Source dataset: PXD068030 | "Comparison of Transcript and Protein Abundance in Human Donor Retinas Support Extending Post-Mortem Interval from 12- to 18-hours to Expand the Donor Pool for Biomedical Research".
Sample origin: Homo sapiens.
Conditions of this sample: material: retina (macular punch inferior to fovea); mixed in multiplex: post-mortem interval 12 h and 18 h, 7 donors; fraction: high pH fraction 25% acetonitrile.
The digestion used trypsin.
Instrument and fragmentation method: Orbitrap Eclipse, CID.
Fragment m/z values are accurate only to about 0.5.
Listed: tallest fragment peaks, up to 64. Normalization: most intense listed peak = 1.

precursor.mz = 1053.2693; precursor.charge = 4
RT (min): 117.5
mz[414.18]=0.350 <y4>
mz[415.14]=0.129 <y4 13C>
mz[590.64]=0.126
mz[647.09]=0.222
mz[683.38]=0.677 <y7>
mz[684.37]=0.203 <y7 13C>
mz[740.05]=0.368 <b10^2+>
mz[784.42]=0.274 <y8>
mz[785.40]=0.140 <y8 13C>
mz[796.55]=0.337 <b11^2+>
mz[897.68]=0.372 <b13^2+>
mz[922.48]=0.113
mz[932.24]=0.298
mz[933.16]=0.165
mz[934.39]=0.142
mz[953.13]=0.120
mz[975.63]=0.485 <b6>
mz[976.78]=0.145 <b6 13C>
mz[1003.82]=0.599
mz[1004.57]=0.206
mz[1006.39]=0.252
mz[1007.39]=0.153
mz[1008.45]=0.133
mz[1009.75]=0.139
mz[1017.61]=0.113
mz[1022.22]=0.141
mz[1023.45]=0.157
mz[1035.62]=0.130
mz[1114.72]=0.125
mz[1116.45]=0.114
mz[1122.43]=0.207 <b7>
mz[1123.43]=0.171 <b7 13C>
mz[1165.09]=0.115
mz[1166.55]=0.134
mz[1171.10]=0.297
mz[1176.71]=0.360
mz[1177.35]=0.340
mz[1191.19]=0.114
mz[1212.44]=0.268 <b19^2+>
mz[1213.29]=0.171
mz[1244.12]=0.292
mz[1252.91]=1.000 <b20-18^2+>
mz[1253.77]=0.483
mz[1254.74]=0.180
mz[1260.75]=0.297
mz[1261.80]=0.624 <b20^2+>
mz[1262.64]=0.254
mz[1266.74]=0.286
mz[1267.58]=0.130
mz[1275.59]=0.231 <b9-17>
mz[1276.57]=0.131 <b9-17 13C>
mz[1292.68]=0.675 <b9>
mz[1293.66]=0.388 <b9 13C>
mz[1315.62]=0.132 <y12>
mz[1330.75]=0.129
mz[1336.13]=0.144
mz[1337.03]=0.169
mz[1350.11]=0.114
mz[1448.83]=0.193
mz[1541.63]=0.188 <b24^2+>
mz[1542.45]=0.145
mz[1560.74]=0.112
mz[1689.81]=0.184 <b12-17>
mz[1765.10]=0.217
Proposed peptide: [TMTpro]-VQADEQFGIWLDSSSPEQTVPYLWSEETPATPIGQ, probability 60%
Precursor neutral mass: 4209.048 Da